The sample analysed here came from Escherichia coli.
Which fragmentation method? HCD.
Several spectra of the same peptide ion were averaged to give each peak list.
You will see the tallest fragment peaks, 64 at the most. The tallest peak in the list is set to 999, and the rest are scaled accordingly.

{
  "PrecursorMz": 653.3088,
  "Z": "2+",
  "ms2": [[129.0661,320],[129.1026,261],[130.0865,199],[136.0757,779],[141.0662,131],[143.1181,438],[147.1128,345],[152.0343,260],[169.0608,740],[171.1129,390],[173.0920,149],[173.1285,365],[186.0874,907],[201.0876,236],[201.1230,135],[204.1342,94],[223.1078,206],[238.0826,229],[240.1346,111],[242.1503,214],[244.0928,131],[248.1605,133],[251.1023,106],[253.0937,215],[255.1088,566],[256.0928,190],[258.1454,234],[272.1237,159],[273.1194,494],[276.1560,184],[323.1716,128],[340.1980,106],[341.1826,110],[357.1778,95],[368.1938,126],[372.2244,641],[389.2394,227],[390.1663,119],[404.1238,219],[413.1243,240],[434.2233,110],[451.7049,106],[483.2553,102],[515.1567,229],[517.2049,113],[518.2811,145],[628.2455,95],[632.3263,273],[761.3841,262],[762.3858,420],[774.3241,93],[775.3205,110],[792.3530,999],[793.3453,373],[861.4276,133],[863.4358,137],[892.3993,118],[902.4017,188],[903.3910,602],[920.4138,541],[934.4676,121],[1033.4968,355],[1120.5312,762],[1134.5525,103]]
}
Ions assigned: y1-H2O at 129.1026, y1-NH3 at 130.0865, y1 at 147.1128, b2-NH3 at 169.0608, SL-CO internal at 173.1285, b2 at 186.0874, SL internal at 201.1230, LQ internal at 242.1503, NE internal at 244.0928, b3-H2O at 255.1088, b3-NH3 at 256.0928, y2-H2O at 258.1454, b3 at 273.1194, y2 at 276.1560, NEL internal at 357.1778, b4-H2O at 368.1938, y3 at 389.2394, C[+57.0215]NE internal at 404.1238, y7-H2O²⁺ at 451.7049, C[+57.0215]NEL internal at 517.2049, y4 at 518.2811, y5 at 632.3263, y6 at 792.3530, y6 isotope at 793.3453, y7-H2O at 902.4017, y7-NH3 at 903.3910, y7 at 920.4138, y8 at 1033.4968, y9 at 1120.5312
Proposed peptide: GQSLQC[+57.0215]NELEK
Confidence in the match: 99%
Runners-up: none
Modified residues: carbamidomethylation on C6
Molecular formula: C52H88N16O21S
Calculated mass: 1304.6031 Da
Order not shown by the fragments: G1-Q2